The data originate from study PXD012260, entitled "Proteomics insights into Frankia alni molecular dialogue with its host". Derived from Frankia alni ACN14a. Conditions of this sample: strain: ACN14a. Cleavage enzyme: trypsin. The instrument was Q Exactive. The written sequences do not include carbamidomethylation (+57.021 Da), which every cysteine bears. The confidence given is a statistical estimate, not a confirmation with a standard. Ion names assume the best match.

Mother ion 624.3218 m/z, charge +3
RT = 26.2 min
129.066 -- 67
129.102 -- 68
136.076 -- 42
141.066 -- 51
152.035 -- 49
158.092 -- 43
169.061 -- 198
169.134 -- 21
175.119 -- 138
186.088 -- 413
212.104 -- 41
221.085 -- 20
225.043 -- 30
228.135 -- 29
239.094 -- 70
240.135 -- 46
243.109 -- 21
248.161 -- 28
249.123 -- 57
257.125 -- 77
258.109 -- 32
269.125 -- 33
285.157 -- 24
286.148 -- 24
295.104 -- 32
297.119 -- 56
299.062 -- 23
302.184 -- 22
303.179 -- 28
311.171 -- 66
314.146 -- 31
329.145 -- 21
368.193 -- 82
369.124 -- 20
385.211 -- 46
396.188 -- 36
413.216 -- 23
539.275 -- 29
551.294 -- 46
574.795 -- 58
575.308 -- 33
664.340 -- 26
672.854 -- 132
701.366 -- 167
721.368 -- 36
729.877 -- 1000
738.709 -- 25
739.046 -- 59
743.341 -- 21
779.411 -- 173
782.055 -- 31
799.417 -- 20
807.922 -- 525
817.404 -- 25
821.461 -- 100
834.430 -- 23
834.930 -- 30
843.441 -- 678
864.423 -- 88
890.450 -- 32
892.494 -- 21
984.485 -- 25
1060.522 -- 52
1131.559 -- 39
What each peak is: 175.119: y1 +R, 303.179: y2 +Q, 551.294: y4 +TF, 864.423: y7 +PSE, 539.275: y9++ +GR, 574.795: y10++ +A, 672.854: y12++ +PV, 701.366: y13++ +G, 729.877: y14++ +G, 779.411: y15++ +V, 807.922: y16++ +G, 843.441: y17++ +A, 186.088: b2 +GQ, 257.125: b3 +A, 314.146: b4 +G, 413.216: b5 +V, 286.148: y2-NH3, 1060.522: y9-NH3, 1131.559: y10-NH3, 664.340: y12-NH3++, 721.368: y14-NH3++, 834.430: y17-H2O++, 834.930: y17-NH3++, 169.061: b2-NH3, 297.119: b4-NH3, 396.188: b5-NH3, 158.092: a2, 129.066: AG internal, 212.104: GGP internal, 228.135: AGV internal, 249.123: TF internal, 285.157: AGVG internal, 311.171: VGGP internal
Matches: {"GQAGVGGPVAGRPSETFQR": "99%"}
Monoisotopic mass: 1869.9446 Da; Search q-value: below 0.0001; Species: Frankia alni